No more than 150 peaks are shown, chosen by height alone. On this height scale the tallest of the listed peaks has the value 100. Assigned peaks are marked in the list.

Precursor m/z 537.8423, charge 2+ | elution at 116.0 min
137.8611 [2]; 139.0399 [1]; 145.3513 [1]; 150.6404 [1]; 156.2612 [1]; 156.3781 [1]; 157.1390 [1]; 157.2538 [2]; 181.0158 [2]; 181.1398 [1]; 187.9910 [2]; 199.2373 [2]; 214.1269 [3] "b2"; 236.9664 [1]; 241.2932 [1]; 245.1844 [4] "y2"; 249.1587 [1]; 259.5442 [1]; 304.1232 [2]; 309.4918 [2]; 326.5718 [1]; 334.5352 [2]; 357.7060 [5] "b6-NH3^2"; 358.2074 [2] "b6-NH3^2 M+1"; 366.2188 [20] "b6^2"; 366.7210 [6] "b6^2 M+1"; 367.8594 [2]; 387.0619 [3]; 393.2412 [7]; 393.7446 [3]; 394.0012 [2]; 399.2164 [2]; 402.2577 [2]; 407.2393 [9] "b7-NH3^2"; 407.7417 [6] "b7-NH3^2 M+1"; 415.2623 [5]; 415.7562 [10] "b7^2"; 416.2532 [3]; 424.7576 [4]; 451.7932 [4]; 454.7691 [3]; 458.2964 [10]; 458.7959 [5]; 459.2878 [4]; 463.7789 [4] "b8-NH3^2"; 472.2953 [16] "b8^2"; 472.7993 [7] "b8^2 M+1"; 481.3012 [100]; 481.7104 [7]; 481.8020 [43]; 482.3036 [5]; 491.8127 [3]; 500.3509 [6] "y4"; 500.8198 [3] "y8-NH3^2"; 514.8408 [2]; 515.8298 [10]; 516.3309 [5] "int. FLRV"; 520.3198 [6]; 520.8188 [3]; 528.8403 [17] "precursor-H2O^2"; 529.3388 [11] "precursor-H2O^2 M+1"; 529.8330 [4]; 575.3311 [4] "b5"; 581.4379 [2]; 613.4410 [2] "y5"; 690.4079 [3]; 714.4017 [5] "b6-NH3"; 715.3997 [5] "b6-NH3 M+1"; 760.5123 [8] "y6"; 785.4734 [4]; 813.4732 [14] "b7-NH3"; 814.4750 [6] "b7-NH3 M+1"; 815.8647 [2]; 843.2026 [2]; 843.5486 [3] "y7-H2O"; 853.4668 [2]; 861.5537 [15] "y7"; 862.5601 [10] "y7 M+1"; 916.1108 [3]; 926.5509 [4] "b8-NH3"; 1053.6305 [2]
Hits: {"GRTFLRVLL": "80%", "GRTFLRVLI": "15%"}
The I/L forms fit the peaks equally well.

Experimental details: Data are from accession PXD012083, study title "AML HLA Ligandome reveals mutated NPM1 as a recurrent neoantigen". Taxon: Homo sapiens. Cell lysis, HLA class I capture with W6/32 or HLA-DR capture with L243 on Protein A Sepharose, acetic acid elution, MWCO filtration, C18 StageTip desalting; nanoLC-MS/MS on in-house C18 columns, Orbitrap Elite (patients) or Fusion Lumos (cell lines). Sample conditions: material: peripheral blood mononuclear cells; clinical group: acute myeloid leukemia; extract: HLA-bound peptides (immunoprecipitation). The peptides were analyzed without enzymatic digestion. Fragmentation by CID.